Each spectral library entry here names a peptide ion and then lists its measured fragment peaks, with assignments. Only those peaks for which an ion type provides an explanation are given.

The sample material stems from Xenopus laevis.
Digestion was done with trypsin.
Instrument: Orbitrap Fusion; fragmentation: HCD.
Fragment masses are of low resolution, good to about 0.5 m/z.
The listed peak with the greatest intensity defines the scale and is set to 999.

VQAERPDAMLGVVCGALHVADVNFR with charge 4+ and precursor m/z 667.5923
175.09 515 y1
299.06 423 b3
434.16 336 b8 2+
535.35 999 y4
536.25 424 y4 isotope
650.16 605 y5
701.15 652 y13 2+
721.30 938 y6
779.05 858 y15 2+
820.44 704 y7
835.29 702 y16 2+
957.46 865 y8
958.40 490 y8 isotope
998.38 631 b9
1107.51 183 b22-H2O 2+
1111.57 189 b10
1168.57 345 b11
Match confidence: confident, 99%